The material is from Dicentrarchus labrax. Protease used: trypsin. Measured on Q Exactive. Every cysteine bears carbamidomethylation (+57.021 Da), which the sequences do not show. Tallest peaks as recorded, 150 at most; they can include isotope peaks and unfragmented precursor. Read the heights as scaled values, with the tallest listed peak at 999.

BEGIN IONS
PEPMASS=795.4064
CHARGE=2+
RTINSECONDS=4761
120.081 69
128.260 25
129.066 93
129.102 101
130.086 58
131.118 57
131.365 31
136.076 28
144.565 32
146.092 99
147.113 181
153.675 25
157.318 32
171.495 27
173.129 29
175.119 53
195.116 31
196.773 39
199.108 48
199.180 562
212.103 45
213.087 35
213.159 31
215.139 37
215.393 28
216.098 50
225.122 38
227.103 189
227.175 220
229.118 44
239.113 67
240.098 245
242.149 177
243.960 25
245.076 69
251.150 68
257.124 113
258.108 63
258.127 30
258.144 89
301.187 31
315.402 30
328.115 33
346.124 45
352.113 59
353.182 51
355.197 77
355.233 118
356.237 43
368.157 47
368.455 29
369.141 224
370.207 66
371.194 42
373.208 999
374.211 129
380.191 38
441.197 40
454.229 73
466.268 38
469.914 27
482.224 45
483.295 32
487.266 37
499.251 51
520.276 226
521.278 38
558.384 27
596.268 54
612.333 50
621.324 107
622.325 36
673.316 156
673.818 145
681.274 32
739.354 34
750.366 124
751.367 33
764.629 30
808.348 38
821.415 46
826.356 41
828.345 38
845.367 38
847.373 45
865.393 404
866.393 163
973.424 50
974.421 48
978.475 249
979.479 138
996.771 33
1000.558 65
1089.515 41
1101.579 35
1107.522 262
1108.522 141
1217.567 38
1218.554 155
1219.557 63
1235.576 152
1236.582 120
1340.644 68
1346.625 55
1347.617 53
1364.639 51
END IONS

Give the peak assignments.
- y1 +K, 147.113
- y3 +PE, 373.208
- y4 +F, 520.276
- y5 +T, 621.324
- y6 +E, 750.366
- y7 +D, 865.393
- y8 +I, 978.475
- y9 +E, 1107.522
- y10 +Q, 1235.576
- b2 +IL, 227.175
- b3 +Q, 355.233
- b4 +Q, 483.295
- b5 +E, 612.333
- y1-H2O, 129.102
- y1-NH3, 130.086
- y2-H2O, 258.144
- y3-H2O, 355.197
- y9-H2O, 1089.515
- y10-H2O, 1217.567
- y10-NH3, 1218.554
- y11-H2O^2, 673.316
- b4-NH3, 466.268
- a2, 199.180
- int(PE-CO), 199.108
- int(PE), 227.103
- int(ID), 229.118
- int(QE-H2O), 240.098
- int(LQ), 242.149
- int(DE), 245.076
- int(QQ), 257.124
- int(QE), 258.108
- int(DET-H2O), 328.115
- int(DET), 346.124
- int(QEI-H2O), 353.182
- int(LQQ), 370.207
- int(QEI), 371.194
- int(LQQE), 499.251
- imm(F), 120.081
- int(QQ) 13C, 258.127
- b3 13C, 356.237
- y3 13C, 374.211
- y4 13C, 521.278
- y5 13C, 622.325
- y11-H2O^2 13C, 673.818
- y6 13C, 751.367
- y7 13C, 866.393
- y8 13C, 979.479
- y9 13C, 1108.522
- y10-NH3 13C, 1219.557
- y10 13C, 1236.582

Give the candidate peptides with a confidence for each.
ILQQEIDETFPEK
Conf.: almost certain

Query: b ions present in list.
b2, b3, b4 and b5.